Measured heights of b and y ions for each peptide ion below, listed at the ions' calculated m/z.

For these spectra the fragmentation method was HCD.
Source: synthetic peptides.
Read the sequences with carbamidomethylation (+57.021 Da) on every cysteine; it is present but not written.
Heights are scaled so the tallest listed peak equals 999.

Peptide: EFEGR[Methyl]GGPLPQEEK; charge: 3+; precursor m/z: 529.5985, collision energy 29
m=147.113;h=30 "y1"
m=276.155;h=40 "y2"
m=277.118;h=20 "b2"
m=315.658;h=240 "y5²⁺"
m=405.198;h=60 "y3"
m=420.727;h=30 "y7²⁺"
m=533.257;h=40 "y4"
m=591.317;h=260 "y11²⁺"
m=630.309;h=999 "y5"
m=655.839;h=330 "y12²⁺"
m=743.393;h=60 "y6"
m=747.342;h=20 "b7"
m=840.446;h=40 "y7"
m=957.479;h=10 "b9"

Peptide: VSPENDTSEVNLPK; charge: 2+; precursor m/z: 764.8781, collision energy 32
m=147.113;h=50 "y1"
m=187.108;h=60 "b2"
m=244.166;h=629 "y2"
m=357.250;h=80 "y3"
m=471.293;h=110 "y4"
m=527.246;h=10 "b5"
m=570.361;h=100 "y5"
m=671.828;h=999 "y12²⁺"
m=699.404;h=60 "y6"
m=715.344;h=110 "y13²⁺"
m=786.436;h=180 "y7"
m=887.483;h=230 "y8"
m=1002.510;h=160 "y9"
m=1116.553;h=470 "y10"
m=1245.596;h=210 "y11"
m=1342.649;h=110 "y12"

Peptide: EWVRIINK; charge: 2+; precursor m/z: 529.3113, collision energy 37
m=147.113;h=789 "y1"
m=261.156;h=879 "y2"
m=286.153;h=40 "b4²⁺"
m=316.129;h=230 "b2"
m=342.695;h=20 "b5²⁺"
m=371.750;h=20 "y6²⁺"
m=374.240;h=130 "y3"
m=415.198;h=20 "b3"
m=464.790;h=240 "y7²⁺"
m=487.324;h=70 "y4"
m=571.299;h=799 "b4"
m=643.425;h=370 "y5"
m=684.383;h=679 "b5"
m=742.493;h=999 "y6"
m=797.467;h=639 "b6"
m=911.510;h=709 "b7"
m=928.573;h=230 "y7"

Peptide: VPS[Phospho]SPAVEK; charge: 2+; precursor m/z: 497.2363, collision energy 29
m=147.113;h=90 "y1"
m=197.128;h=40 "b2"
m=272.160;h=10 "y5²⁺"
m=276.155;h=40 "y2"
m=364.127;h=10 "b3"
m=375.224;h=10 "y3"
m=447.702;h=999 "y8²⁺"
m=543.314;h=40 "y5"
m=619.249;h=30 "b6"
m=630.346;h=50 "y6"
m=718.317;h=10 "b7"
m=797.344;h=40 "y7"
m=894.397;h=20 "y8"

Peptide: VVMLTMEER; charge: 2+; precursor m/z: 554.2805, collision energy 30
m=175.119;h=50 "y1"
m=199.144;h=450 "b2"
m=304.162;h=70 "y2"
m=330.185;h=130 "b3"
m=433.204;h=40 "y3"
m=455.212;h=10 "y7²⁺"
m=564.245;h=100 "y4"
m=665.292;h=519 "y5"
m=778.376;h=400 "y6"
m=909.417;h=999 "y7"
m=1008.485;h=80 "y8"

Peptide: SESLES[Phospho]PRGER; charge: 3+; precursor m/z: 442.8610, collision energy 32
m=175.119;h=410 "y1"
m=217.082;h=480 "b2"
m=304.114;h=60 "b3"
m=304.162;h=20 "y2"
m=307.672;h=999 "y5²⁺"
m=361.183;h=80 "y3"
m=391.171;h=30 "y6²⁺"
m=555.751;h=100 "y9²⁺"
m=614.337;h=50 "y5"

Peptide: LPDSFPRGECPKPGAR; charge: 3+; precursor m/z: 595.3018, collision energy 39
m=175.119;h=450 "y1"
m=200.619;h=30 "y4²⁺"
m=211.144;h=80 "b2"
m=246.156;h=30 "y2"
m=303.178;h=50 "y3"
m=400.230;h=669 "y4"
m=528.325;h=50 "y5"
m=564.291;h=30 "y10²⁺"
m=612.817;h=350 "y11²⁺"
m=625.378;h=150 "y6"
m=686.351;h=170 "y12²⁺"
m=729.867;h=999 "y13²⁺"
m=785.409;h=70 "y7"
m=787.381;h=999 "y14²⁺"
m=805.393;h=40 "b15²⁺"
m=835.907;h=430 "y15²⁺"
m=971.473;h=120 "y9"
m=1256.573;h=40 "b11"

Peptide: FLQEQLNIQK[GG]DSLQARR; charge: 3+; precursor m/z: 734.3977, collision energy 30
m=175.119;h=50 "y1"
m=261.160;h=200 "b2"
m=365.720;h=70 "y6²⁺"
m=389.218;h=110 "b3"
m=423.233;h=20 "y7²⁺"
m=518.261;h=30 "b4"
m=544.302;h=50 "y8²⁺"
m=608.331;h=120 "y9²⁺"
m=646.320;h=20 "b5"
m=664.873;h=130 "y10²⁺"
m=721.895;h=410 "y11²⁺"
m=730.432;h=140 "y6"
m=778.437;h=450 "y12²⁺"
m=842.466;h=529 "y13²⁺"
m=845.459;h=10 "y7"
m=906.987;h=989 "y14²⁺"
m=971.017;h=999 "y15²⁺"
m=1027.559;h=110 "y16²⁺"

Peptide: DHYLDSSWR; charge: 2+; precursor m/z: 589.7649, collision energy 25
m=175.119;h=42 "y1"
m=253.093;h=999 "b2"
m=416.156;h=361 "b3"
m=448.230;h=14 "y3"
m=529.241;h=69 "b4"
m=532.251;h=250 "y8²⁺"
m=535.262;h=180 "y4"
m=644.267;h=55 "b5"
m=650.289;h=194 "y5"
m=763.373;h=291 "y6"
m=926.437;h=472 "y7"

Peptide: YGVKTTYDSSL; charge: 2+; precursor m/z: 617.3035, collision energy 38
m=132.102;h=899 "y1"
m=219.134;h=999 "y2"
m=221.092;h=420 "b2"
m=306.166;h=30 "y3"
m=320.160;h=140 "b3"
m=448.255;h=80 "b4"
m=464.724;h=40 "b8²⁺"
m=508.240;h=40 "b9²⁺"
m=549.303;h=180 "b5"
m=650.351;h=210 "b6"
m=813.414;h=140 "b7"
m=914.447;h=60 "y8"
m=928.441;h=130 "b8"
m=1015.473;h=50 "b9"

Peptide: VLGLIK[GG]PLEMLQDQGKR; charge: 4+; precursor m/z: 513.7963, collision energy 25
m=175.119;h=20 "y1"
m=213.160;h=270 "b2"
m=244.651;h=20 "y4²⁺"
m=270.181;h=80 "b3"
m=302.164;h=10 "y5²⁺"
m=360.235;h=20 "y3"
m=366.193;h=20 "y6²⁺"
m=369.747;h=10 "b6²⁺"
m=383.265;h=70 "b4"
m=422.735;h=40 "y7²⁺"
m=438.899;h=160 "y11³⁺"
m=488.256;h=70 "y8²⁺"
m=496.349;h=40 "b5"
m=519.612;h=190 "y12³⁺"
m=552.777;h=200 "y9²⁺"
m=557.307;h=350 "y13³⁺"
m=595.001;h=120 "y14³⁺"
m=603.321;h=50 "y5"
m=609.319;h=70 "y10²⁺"
m=614.008;h=999 "y15³⁺"
m=651.703;h=270 "y16³⁺"
m=657.845;h=929 "y11²⁺"
m=731.379;h=60 "y6"
m=738.487;h=50 "b6"
m=778.914;h=270 "y12²⁺"
m=835.456;h=120 "y13²⁺"
m=844.464;h=30 "y7"
m=975.504;h=20 "y8"
m=1104.547;h=10 "y9"

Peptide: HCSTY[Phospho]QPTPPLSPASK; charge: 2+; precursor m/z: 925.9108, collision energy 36
m=147.113;h=50 "y1"
m=234.145;h=320 "y2"
m=298.097;h=420 "b2"
m=402.235;h=629 "y4"
m=486.177;h=40 "b4"
m=489.267;h=290 "y5"
m=699.404;h=150 "y7"
m=729.206;h=80 "b5"
m=796.456;h=999 "y8"
m=857.265;h=380 "b6"
m=994.557;h=150 "y10"
m=1055.365;h=80 "b8"